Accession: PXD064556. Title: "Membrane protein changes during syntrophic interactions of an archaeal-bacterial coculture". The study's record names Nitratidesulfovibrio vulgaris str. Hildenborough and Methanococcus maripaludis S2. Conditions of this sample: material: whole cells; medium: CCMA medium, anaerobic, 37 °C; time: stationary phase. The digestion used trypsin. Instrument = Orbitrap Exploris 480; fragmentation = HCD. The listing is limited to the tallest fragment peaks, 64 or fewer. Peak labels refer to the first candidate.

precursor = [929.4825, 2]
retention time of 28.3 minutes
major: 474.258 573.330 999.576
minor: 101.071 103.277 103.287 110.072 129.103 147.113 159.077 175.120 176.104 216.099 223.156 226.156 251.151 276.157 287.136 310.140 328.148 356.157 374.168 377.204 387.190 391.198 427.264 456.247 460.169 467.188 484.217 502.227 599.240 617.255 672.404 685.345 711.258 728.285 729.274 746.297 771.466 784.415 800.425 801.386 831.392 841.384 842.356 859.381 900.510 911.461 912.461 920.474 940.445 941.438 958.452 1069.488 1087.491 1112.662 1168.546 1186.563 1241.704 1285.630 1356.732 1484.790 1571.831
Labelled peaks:
imm(Q): 101.07
y1-H2O: 129.10
y1: 147.11
b2: 159.08
QS internal: 216.10
y2: 276.16
b3: 287.14
b4-H2O: 356.16
b4: 374.17
y3: 377.20
y4-H2O: 456.25
SQDE internal: 460.17
y4: 474.26
b5-H2O: 484.22
b5: 502.23
y5: 573.33
b6-H2O: 599.24
b6: 617.26
b7-H2O: 728.29
b7-NH3: 729.27
b7: 746.30
y7: 771.47
a8: 831.39
b8-NH3: 842.36
b8: 859.38
y8: 900.51
parent-H2O 2+: 920.47
b9-H2O: 940.45
b9: 958.45
y9: 999.58
b10-H2O: 1069.49
b10: 1087.49
y10: 1112.66
b11-H2O: 1168.55
b11: 1186.56
y11: 1241.70
b12: 1285.63
y12: 1356.73
y13: 1484.79
y14: 1571.83
Plausible peptides:
  TGQSQDEIVEVVVPTEK | 99%
Mods: none
Monoisotopic mass: 1856.9367 Da
Precursor error: +7.4 ppm
Share of listed intensity explained: 83%
Bonds covered: 15 of 16
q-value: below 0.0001
Protein's organism: Nitratidesulfovibrio vulgaris
Measured neutral mass: 1856.950 Da
Order not shown by the fragments: T1-G2